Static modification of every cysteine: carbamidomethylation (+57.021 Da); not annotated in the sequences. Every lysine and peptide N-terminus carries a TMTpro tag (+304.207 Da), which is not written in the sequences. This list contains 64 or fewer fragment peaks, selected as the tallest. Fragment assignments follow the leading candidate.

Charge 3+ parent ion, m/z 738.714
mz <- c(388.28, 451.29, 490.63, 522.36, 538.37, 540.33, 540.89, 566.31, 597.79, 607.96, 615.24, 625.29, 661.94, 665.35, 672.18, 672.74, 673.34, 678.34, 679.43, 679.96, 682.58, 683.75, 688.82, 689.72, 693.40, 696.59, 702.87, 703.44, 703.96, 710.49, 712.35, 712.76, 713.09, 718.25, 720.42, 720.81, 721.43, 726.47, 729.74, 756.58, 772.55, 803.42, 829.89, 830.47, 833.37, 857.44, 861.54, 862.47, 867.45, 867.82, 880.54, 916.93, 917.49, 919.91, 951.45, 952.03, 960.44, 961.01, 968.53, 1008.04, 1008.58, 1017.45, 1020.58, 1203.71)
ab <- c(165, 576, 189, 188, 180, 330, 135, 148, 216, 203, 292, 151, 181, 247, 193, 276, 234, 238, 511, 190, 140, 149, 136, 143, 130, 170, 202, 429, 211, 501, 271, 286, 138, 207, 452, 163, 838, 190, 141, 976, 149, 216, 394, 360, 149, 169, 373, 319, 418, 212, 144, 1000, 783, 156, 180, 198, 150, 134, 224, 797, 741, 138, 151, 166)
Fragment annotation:
* 538.37 = y5
* 597.79 = b9²⁺
* 679.43 = b10²⁺
* 710.49 = y7
* 718.25 = b5
* 803.42 = b12²⁺
* 829.89 = b13-H2O²⁺
* 833.37 = b6
* 857.44 = y8
* 867.45 = b14²⁺
* 916.93 = b15²⁺
* 960.44 = b16²⁺
* 1008.04 = b17-H2O²⁺
* 1020.58 = y9
Top candidate: VGTGVDFVDYFTAGVSIY
Estimated confidence: 0.90
PTMs: only the fixed ones; Calculated mass: 2213.1217 Da; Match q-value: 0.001; Protein match: Putative arginine/ornithine binding protein (KY5_5402c, A0A291QF40); Position in protein: 150-167; Organism: Streptomyces formicae; Neutral mass: 2213.120 Da

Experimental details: The material is from Streptomyces formicae. Conditions of this sample: material: whole-cell biomass; medium: SFM agar; time: 5 days growth. Protein digestion was performed with trypsin. MS/MS on Orbitrap Eclipse, fragmentation by CID. Low-resolution MS/MS; allow 0.5 m/z on fragment masses.